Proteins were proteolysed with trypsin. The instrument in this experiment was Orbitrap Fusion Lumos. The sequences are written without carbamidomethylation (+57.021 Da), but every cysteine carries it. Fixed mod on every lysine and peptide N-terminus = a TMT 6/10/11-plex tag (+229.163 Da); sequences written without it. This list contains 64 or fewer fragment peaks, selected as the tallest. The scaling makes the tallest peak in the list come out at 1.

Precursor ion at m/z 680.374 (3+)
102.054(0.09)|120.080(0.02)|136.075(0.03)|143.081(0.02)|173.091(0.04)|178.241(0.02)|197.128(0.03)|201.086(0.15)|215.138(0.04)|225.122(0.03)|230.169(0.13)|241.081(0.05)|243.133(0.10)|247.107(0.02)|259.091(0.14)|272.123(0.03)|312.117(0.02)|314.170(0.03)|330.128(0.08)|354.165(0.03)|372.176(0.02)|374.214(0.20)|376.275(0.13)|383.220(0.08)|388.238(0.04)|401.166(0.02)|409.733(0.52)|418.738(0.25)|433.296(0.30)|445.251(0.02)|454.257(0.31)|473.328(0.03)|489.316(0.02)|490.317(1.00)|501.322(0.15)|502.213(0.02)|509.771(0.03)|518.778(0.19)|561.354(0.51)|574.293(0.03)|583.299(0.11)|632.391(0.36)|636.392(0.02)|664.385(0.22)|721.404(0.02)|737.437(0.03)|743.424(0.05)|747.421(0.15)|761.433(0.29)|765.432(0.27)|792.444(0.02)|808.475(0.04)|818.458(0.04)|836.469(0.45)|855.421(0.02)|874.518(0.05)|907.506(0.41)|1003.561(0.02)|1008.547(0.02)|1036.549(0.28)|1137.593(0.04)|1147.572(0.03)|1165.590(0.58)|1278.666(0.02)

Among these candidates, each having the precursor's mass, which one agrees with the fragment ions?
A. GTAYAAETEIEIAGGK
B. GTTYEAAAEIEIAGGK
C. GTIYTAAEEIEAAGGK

Option: C; peptide: GTIYTAAEEIEAAGGK. Matched b and y ions per candidate: 5 for A, 5 for B and 17 for C.

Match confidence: firm
Fragment assignments: E immonium = 102.054 | Y immonium = 136.075 | internal-AA = 143.081 | internal-TA = 173.091 | internal-TI-18 = 197.128 | internal-AE = 201.086 | internal-TI = 215.138 | internal-EI-18 = 225.122 | tag ion = 230.169 | internal-EE-18 = 241.081 | internal-EI = 243.133 | internal-EE = 259.091 | internal-AAE = 272.123 | internal-AEE-18 = 312.117 | internal-IEA = 314.170 | internal-AEE = 330.128 | internal-EEI-18 = 354.165 | internal-EEI = 372.176 | y1 = 376.275 | b2 = 388.238 | internal-AAEE = 401.166 | y2 = 433.296 | a3 = 473.328 | y3 = 490.317 | b3 = 501.322 | y4 = 561.354 | y5 = 632.391 | a4 = 636.392 | b4 = 664.385 | a5 = 737.437 | y6-18 = 743.424 | b5-18 = 747.421 | y6 = 761.433 | b5 = 765.432 | a6 = 808.475 | b6-18 = 818.458 | b6 = 836.469 | y7 = 874.518 | b7 = 907.506 | y8 = 1003.561 | a8 = 1008.547 | b8 = 1036.549 | a9 = 1137.593 | b9-18 = 1147.572 | b9 = 1165.590 | b10 = 1278.666